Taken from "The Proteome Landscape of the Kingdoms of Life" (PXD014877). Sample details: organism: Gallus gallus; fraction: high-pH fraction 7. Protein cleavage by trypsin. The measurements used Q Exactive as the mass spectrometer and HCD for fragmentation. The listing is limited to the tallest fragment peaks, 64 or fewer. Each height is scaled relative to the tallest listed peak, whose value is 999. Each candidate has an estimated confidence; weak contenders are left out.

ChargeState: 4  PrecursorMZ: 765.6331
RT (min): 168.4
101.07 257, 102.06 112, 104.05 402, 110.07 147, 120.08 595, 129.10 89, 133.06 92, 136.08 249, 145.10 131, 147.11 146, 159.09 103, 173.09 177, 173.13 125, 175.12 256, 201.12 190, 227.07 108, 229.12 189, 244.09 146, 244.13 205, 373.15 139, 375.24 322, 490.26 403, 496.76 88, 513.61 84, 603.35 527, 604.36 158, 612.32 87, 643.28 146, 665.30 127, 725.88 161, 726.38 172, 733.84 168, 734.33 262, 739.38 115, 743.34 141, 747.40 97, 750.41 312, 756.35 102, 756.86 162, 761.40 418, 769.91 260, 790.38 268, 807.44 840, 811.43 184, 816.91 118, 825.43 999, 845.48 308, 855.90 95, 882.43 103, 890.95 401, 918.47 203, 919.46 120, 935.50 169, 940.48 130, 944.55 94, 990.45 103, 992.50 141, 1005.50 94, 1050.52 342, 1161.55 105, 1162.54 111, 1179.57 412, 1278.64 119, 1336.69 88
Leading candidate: TAAVC[Carbamidomethyl]VAK[Carboxymethyl]LHDINAQMVEDQGFLDSLR
Confidence in the match: 0.30
Measured neutral mass: 3058.503 Da
Fragment assignments: 175.12 -> y1+ | 375.24 -> y3+ | 490.26 -> y4+ | 603.35 -> y5+ | 750.41 -> y6+ | 807.44 -> y7+ | 935.50 -> y8+ | 1050.52 -> y9+ | 1179.57 -> y10+ | 1278.64 -> y11+ | 173.09 -> b2+ | 244.13 -> b3+ | 1005.50 -> b18++ | 1161.55 -> y10-H2O+ | 1162.54 -> y10-NH3+ | 816.91 -> b15-H2O++ | 882.43 -> b16-H2O++ | 145.10 -> a2+ | 173.13 -> internal SL-CO | 201.12 -> internal SL | 229.12 -> internal DI | 244.09 -> internal DQ | 101.07 -> imm(Q) | 102.06 -> imm(E) | 104.05 -> imm(M) | 110.07 -> imm(H) | 120.08 -> imm(F)